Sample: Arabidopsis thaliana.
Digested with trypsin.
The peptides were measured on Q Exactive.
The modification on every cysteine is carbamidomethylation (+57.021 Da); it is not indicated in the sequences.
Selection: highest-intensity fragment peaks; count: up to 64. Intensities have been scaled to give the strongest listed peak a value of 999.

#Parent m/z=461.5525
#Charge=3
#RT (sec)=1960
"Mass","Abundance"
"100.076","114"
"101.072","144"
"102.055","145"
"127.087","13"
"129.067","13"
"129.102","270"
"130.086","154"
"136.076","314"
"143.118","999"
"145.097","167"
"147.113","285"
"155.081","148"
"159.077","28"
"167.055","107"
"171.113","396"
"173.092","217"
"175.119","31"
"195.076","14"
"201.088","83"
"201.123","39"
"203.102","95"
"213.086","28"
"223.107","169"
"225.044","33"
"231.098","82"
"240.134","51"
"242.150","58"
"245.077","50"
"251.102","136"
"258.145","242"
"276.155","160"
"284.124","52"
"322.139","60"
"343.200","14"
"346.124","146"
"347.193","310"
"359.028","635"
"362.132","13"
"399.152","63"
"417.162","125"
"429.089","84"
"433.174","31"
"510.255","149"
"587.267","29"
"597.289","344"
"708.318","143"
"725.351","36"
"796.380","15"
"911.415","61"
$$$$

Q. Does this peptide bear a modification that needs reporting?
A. No modification to report.

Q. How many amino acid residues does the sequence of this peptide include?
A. It has 13 residues.

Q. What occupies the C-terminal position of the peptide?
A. K, that is, lysine.

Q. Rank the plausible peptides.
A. AVATEDAQSYAEK
Estimated confidence: 0.99

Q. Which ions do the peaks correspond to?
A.
mz,ion
147.113,y1
276.155,y2
347.193,y3
510.255,y4
597.289,y5
725.351,y6
796.380,y7
911.415,y8
171.113,b2
242.150,b3
343.200,b4
587.267,b6
129.102,y1-H2O
130.086,y1-NH3
258.145,y2-H2O
708.318,y6-NH3
143.118,a2
145.097,int(AT-CO)
155.081,int(AT-H2O)
173.092,int(AT)
201.088,int(AE)
203.102,int(TE-CO)
213.086,int(TE-H2O)
223.107,int(SY-CO)
231.098,int(TE)
245.077,int(ED)
251.102,int(SY)
322.139,int(SYA)
346.124,int(TED)
417.162,int(ATED)
101.072,imm(Q)
102.055,imm(E)
136.076,imm(Y)

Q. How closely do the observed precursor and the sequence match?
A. Computed m/z 461.5527, giving -0.3 ppm error.

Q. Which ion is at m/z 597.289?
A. The ion y5 gives the peak at m/z 597.289; it corresponds to the last 5 residues (SYAEK), charge 1+.

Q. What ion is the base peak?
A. Ion: a2. m/z: 143.118. Corresponds to the first 2 residues (AV), charge 1+, minus CO.